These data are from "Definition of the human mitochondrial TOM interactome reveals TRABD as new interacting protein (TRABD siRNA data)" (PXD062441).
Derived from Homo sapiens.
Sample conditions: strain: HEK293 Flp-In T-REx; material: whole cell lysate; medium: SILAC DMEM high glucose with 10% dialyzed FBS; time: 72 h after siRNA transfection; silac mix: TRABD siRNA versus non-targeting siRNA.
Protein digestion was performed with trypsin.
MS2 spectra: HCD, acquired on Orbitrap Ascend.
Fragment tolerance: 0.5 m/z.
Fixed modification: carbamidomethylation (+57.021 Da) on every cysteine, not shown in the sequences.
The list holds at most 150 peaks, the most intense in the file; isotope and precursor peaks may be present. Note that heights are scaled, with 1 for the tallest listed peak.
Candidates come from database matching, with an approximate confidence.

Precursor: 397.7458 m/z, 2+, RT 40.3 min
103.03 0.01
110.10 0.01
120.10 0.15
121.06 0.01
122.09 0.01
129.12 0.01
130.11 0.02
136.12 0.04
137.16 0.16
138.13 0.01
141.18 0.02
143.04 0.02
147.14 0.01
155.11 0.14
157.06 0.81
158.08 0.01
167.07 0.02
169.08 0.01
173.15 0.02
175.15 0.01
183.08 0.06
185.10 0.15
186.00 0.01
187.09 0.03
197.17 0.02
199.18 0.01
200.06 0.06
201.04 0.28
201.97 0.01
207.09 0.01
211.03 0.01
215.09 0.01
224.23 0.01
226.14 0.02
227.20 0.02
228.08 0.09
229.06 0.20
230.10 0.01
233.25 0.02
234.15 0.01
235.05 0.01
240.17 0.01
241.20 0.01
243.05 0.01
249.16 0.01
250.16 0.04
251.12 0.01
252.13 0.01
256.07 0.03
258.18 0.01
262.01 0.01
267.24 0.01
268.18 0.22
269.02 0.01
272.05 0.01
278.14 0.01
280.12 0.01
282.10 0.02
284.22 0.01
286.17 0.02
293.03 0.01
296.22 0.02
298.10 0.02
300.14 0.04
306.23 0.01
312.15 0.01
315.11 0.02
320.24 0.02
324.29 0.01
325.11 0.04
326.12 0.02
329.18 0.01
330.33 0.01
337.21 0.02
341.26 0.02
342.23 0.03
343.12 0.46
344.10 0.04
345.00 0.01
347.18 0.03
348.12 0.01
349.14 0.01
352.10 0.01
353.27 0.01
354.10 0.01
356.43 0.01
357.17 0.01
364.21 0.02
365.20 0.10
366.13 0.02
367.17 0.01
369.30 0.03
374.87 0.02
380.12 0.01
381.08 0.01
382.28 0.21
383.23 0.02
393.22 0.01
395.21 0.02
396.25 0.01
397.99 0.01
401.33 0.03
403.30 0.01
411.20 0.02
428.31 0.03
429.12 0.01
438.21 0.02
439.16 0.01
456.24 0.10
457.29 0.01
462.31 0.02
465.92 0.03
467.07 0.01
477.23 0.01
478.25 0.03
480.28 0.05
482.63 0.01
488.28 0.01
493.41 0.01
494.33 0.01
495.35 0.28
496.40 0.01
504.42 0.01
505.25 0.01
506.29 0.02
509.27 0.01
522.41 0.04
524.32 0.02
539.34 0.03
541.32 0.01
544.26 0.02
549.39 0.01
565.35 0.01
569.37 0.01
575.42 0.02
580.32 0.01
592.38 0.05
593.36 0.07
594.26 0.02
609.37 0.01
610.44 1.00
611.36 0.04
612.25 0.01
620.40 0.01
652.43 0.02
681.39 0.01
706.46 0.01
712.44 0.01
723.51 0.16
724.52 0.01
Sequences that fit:
1. ALDLNLK(+8) [high]
Modified residues: a heavy SILAC label on K7 | Molecular formula: C29[13C]6H63N7[15N]2O11 | Bond coverage: 6 of 6 | Measured neutral mass: 793.477 Da
Peak identities:
137.16	y_1-H2O
155.11	y_1
157.06	a_2
185.10	b_2
250.16	y_2-H2O
268.18	y_2
300.14	b_3
365.20	y_3-NH3
366.13	y_3-NH3 iso1
382.28	y_3
383.23	y_3 iso1
478.25	y_4-NH3
495.35	y_4
496.40	y_4 iso1
592.38	y_5-H2O
593.36	y_5-NH3
594.26	y_5-NH3 iso1
610.44	y_5
611.36	y_5 iso1
723.51	y_6
724.52	y_6 iso1